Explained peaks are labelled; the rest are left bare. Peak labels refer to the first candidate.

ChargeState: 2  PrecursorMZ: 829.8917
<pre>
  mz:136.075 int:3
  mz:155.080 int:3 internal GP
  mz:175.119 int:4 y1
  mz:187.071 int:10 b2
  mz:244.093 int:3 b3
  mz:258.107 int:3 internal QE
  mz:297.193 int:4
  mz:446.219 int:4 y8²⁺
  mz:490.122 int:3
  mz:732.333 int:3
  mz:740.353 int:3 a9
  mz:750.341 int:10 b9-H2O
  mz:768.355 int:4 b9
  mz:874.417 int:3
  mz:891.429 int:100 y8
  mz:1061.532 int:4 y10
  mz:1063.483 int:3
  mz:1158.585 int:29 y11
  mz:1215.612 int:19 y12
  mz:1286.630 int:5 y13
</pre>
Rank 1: GEGEAGPGLPGFSAQER [99%]
Formula: C70H107N21O26
Theoretical neutral mass: 1657.7696 Da
Intensity explained: 92%
Organism: Chlamydomonas reinhardtii

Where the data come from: Organism of origin: Chlamydomonas reinhardtii. Sample conditions: material: soluble secretome of mating gametes; extract: SDS-PAGE gel slice, tryptic digest. Protease: trypsin. Measured on Orbitrap Fusion.